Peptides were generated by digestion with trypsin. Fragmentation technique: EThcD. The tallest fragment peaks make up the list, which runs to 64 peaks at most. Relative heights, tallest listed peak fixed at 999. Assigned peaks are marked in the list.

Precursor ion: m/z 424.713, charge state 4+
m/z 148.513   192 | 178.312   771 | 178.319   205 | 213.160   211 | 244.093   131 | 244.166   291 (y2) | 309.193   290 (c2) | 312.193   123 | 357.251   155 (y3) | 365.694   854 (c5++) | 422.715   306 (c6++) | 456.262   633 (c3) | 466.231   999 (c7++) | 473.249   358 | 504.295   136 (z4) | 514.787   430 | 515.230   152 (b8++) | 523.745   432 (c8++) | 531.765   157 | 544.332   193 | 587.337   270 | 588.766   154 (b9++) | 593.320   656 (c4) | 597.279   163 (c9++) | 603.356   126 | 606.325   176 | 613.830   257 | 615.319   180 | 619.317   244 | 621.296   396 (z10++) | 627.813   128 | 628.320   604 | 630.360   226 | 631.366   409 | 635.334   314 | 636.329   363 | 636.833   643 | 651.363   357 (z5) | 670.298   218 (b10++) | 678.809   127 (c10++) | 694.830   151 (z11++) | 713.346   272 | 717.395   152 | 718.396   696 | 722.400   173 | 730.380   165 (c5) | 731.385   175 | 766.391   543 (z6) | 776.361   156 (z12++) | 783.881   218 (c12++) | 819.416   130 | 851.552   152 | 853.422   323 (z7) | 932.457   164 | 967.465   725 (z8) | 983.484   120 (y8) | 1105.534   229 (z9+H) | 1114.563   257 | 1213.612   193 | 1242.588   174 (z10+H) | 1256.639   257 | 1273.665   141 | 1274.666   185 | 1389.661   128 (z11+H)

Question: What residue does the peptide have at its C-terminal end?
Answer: Lysine (K).

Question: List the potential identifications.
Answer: KYFHHNSDFYIPK - 99%

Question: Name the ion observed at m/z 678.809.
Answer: The peak at m/z 678.809 is c10++: the first 10 residues (KYFHHNSDFY), charge 2+.

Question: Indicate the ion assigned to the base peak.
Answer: m/z 466.231 = c7++; the first 7 residues (KYFHHNS), charge 2+.